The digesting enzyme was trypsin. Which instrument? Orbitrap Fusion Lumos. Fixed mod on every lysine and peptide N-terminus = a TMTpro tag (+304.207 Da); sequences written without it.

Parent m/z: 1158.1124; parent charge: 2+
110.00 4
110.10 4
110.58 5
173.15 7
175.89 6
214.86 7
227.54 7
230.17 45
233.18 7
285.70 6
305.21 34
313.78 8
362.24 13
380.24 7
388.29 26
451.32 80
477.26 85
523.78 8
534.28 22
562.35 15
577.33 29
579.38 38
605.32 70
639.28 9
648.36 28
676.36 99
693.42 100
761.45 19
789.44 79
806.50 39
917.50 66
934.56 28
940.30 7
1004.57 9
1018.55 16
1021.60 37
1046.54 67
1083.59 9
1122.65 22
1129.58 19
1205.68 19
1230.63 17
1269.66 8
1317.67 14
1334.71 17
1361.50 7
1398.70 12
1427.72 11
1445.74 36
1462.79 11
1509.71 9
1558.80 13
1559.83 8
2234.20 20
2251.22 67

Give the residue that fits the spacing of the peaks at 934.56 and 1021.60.
The residue matching the gap of 87.04 is serine (S), residue mass 87.03.

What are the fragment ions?
y1+ 451.32
y2+ 579.38
y3+ 693.42
y4+ 806.50
y5+ 934.56
y6+ 1021.60
y7+ 1122.65
b1+ 362.24
b2+ 477.26
b3+ 534.28
b4+ 605.32
b5+ 676.36
b6+ 789.44
b7+ 917.50
b8+ 1046.54
b12+ 1509.71
y2-NH3+ 562.35
y6-NH3+ 1004.57
y8-CH4SO+ 1205.68
y10-CH4SO+ 1462.79
b9-CH4SO+ 1129.58
b10-CH4SO+ 1230.63
b11-CH4SO+ 1317.67
b13-CH4SO+ 1558.80
a4+ 577.33
a5+ 648.36
a6+ 761.45
a8+ 1018.55
intact tag 305.21

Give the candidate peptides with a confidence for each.
GDGAALQEM[Oxidation]TSQINQK
Assignment confidence: 99%
Other candidates: none close

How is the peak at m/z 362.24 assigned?
The ion observed at m/z 362.24 is b1+. It represents the first residue (G), charge 1+.

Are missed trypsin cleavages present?
Missed sites: 0.